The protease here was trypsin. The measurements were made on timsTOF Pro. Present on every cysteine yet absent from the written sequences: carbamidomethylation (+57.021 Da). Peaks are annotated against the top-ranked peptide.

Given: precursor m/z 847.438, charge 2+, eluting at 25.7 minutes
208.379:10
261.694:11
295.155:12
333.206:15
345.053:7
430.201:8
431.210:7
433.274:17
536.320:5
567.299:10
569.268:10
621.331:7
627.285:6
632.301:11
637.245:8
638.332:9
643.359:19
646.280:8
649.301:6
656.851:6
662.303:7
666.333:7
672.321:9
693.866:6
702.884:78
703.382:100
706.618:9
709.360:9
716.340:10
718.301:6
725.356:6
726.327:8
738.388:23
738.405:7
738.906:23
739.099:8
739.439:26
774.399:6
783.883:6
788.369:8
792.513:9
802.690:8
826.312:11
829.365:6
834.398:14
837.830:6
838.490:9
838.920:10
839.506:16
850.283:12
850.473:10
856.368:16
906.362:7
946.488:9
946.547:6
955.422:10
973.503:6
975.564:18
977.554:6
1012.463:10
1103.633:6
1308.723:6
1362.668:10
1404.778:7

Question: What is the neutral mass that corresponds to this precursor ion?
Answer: 1692.861 Da; that is (m/z − 1.00728) times 2.

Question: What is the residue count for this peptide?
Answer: Residue count: 16.

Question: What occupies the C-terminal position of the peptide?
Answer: Lysine (K)

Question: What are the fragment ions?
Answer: 703.382 y13^2+ 13C | 702.884 y13^2+ | 739.439 y7 | 975.564 y9 | 856.368 b8 | 333.206 y3 | 716.340 b14-17^2+ | 1012.463 b10 | 955.422 b9 | 838.920 parent-17^2+ | 672.321 b13-18^2+ | 431.210 int. HVGH | 738.405 y14^2+ | 666.333 int. PGFQHV | 1404.778 y13 | 774.399 b15^2+ | 1103.633 y10

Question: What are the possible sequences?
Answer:
1. SMAPGFQHVGHLVSVK 99%

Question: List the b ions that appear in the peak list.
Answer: b8, b9, b10 and b15.

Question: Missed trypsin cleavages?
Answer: There are none.

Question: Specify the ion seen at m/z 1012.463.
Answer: The peak at m/z 1012.463 comes from b10, that is, the first 10 residues (SMAPGFQHVG), charge 1+.

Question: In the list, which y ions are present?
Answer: y3, y7, y9, y10, y13 and y14.